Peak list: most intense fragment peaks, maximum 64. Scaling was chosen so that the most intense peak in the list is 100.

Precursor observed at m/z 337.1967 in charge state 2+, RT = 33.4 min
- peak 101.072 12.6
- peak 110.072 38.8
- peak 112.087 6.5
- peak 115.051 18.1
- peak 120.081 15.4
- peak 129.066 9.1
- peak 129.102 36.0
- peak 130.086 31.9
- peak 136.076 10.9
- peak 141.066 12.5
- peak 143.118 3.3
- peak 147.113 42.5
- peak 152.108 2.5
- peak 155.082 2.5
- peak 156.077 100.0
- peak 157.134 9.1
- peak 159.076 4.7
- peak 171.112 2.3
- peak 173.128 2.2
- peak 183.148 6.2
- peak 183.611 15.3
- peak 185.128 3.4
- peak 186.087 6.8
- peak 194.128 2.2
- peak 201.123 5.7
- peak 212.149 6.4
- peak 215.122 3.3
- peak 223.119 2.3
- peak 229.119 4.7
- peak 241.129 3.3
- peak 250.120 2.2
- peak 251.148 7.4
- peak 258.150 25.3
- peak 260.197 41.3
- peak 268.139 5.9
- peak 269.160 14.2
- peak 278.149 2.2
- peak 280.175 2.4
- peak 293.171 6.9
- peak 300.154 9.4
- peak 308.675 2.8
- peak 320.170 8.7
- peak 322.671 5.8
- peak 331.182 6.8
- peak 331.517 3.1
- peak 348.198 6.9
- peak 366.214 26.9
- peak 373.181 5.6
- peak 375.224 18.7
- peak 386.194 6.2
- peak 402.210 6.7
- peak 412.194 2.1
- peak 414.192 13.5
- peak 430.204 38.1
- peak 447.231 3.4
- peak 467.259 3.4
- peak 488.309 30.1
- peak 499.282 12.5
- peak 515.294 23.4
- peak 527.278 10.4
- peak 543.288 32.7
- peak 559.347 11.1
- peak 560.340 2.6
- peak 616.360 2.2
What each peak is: y1 (147.11) | y2 (260.20) | y3 (375.22) | y4 (488.31) | y5 (559.35) | y5^2 (280.18) | y6 (616.36) | b2 (115.05) | b3 (186.09) | b5 (414.19) | b6 (527.28) | y1-H2O (129.10) | y1-NH3 (130.09) | internal ALD (300.15)
Proposed sequence: GGALDIK - 90%
Formula: C29H52N8O10
Theoretical neutral mass: 672.3806 Da
Share of listed intensity explained: 33%
Backbone bonds with an ion: 6 of 6
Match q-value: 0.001
Source protein: Glutamate receptor ionotropic, delta-2 (Grid2, Q61625)
Position in protein: 823-829
Organism: Mus musculus
Measured neutral mass: 672.379 Da
Stretches of unproven order: none

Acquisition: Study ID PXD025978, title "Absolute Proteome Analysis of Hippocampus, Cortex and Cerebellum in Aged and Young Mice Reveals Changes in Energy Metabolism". Sample species: Mus musculus. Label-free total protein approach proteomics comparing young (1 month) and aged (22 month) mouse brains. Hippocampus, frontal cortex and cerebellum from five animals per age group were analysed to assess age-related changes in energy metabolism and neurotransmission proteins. Conditions of this sample: strain: C57BL/10J; extract: SDS lysate, MED FASP LysC and trypsin digest. Proteins were subjected to digestion with trypsin. Recorded with HCD fragmentation (instrument: Q Exactive HF).